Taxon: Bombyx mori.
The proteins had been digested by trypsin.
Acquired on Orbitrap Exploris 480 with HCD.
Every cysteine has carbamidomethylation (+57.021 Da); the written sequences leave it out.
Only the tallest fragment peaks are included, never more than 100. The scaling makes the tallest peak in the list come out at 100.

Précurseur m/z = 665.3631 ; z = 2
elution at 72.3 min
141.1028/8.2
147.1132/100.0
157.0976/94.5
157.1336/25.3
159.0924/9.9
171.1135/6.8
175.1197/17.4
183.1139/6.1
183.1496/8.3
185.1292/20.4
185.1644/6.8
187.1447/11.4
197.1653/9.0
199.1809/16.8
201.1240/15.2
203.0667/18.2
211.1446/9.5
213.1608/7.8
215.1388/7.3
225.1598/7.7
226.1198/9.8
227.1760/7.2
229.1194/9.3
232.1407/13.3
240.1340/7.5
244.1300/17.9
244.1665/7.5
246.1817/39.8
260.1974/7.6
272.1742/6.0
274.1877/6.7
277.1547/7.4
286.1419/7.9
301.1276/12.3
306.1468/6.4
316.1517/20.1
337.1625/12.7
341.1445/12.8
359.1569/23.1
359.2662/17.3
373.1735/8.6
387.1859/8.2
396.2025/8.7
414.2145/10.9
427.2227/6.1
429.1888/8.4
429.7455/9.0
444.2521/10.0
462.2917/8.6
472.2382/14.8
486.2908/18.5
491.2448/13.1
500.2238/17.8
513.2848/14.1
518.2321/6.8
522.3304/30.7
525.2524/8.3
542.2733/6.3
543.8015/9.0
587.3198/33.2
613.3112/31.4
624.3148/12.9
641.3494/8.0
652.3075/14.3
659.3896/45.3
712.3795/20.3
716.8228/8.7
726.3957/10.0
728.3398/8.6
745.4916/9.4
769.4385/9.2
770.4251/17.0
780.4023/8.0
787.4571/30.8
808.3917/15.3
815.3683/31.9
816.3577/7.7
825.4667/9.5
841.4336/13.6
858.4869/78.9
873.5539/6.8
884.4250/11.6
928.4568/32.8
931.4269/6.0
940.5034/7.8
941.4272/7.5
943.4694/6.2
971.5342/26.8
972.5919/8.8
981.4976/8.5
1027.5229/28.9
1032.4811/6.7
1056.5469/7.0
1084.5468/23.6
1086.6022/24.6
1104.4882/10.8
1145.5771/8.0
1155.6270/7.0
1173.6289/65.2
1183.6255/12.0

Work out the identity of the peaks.
- y(1), 147.1132
- y(2), 246.1817
- y(3), 359.2662
- y(4), 522.3304
- y(5), 659.3896
- y(7), 858.4869
- y(7)²⁺, 429.7455
- y(8)²⁺, 486.2908
- y(9), 1086.6022
- y(9)²⁺, 543.8015
- y(10), 1173.6289
- y(10)²⁺, 587.3198
- b(2), 157.0976
- b(3), 244.1300
- b(4), 359.1569
- b(5), 472.2382
- b(8), 808.3917
- b(10), 1084.5468
- y(6)-NH3, 770.4251
- y(10)-H2O, 1155.6270
- b(3)-H2O, 226.1198
- b(4)-H2O, 341.1445
- a(8), 780.4023
- a(10), 1056.5469
- int(LA-CO), 157.1336
- int(LA), 185.1292
- int(LV-CO), 185.1644
- int(DL-CO), 201.1240
- int(SD), 203.0667
- int(LV), 213.1608
- int(DL), 229.1194
- int(YL), 277.1547
- int(SDL), 316.1517
- int(AQH), 337.1625
- int(SDLA), 387.1859
- int(HYL), 414.2145
- int(QHY), 429.1888
- int(AQHY), 500.2238
- int(HYLV), 513.2848
- int(QHYL), 542.2733

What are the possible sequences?
* GVSDLAQHYLVK - 99%